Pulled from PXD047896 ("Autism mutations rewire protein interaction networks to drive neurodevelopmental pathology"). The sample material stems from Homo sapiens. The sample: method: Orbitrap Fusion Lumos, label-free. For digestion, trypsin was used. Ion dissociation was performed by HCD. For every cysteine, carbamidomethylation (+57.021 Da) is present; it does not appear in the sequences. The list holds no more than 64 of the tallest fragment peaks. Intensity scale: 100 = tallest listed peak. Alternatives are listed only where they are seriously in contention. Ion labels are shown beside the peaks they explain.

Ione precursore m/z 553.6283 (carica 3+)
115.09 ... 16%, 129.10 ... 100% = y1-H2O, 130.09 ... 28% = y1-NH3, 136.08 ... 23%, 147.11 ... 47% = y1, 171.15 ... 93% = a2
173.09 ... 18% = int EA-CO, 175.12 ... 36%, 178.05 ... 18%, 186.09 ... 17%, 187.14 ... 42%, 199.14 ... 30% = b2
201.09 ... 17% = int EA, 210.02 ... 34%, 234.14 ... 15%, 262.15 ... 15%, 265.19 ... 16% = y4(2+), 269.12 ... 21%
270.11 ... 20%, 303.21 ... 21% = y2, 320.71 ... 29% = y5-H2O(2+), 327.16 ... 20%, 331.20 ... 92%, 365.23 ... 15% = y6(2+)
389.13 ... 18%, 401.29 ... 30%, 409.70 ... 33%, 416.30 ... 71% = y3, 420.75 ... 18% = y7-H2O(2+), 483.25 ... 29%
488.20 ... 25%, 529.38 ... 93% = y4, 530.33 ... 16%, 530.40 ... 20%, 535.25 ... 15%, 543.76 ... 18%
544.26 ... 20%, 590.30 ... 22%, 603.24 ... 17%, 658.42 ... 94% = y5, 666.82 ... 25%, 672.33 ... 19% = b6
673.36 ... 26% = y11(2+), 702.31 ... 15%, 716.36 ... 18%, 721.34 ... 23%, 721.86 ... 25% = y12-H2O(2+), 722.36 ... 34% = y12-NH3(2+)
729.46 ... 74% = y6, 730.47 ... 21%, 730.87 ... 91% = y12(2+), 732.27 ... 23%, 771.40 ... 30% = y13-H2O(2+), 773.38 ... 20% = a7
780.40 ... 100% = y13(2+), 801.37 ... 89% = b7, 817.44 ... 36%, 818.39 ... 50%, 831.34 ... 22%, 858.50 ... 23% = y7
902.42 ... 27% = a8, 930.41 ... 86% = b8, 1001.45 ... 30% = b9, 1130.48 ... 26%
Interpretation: VVDRDSEEAEIIRK (prob. 99%)
Modifications: none; Intensity explained: 60%; Bond coverage: 11 of 13; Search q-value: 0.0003; Protein: Poly [ADP-ribose] polymerase 1 (PARP1, P09874); Species: Homo sapiens